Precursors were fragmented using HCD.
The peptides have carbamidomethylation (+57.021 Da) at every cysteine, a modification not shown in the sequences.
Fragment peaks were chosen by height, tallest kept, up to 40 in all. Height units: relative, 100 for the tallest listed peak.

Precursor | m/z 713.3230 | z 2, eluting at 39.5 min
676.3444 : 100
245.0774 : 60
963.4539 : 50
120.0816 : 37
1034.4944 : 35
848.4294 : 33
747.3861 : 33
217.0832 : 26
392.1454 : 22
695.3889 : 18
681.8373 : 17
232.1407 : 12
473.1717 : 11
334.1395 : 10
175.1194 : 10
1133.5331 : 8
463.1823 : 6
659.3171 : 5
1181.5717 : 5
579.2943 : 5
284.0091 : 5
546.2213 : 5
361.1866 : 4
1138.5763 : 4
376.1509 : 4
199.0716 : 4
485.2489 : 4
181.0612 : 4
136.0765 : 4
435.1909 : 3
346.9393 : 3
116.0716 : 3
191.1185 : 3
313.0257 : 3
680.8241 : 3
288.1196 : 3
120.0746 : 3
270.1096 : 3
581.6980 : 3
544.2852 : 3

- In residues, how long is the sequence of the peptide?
  The peptide has 12 residues.

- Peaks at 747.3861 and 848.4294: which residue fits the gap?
  Gap: 101.0433 | Match: threonine (T) | Residue mass: 101.0477

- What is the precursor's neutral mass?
  1424.631 Da, obtained as 2 × (m/z − 1.00728).

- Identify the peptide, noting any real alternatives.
  1) EFWDTAPAFEGR, probable

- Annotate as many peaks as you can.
  Imm-F = 120.0816 | y1+ = 175.1194 | int DT-H2O = 199.0716 | int DT = 217.0832 | y2+ = 232.1407 | int DTA-H2O = 270.1096 | int DTA = 288.1196 | int FEG = 334.1395 | y3+ = 361.1866 | y5+ = 579.2943 | y6-NH3+ = 659.3171 | y6+ = 676.3444 | y7+ = 747.3861 | y8+ = 848.4294 | y9+ = 963.4539

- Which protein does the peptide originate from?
  Ubiquitin domain-containing protein 1 (UBTD1, Q9HAC8), residues 53 to 64 (not unique: other genes encoding it, 1).

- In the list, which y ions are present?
  y1, y2, y3, y5, y6, y7, y8 and y9.

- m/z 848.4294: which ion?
  m/z 848.4294 is y8+: the last 8 residues (TAPAFEGR), charge 1+.

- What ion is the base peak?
  m/z 676.3444, ion y6+, the last 6 residues (PAFEGR), charge 1+.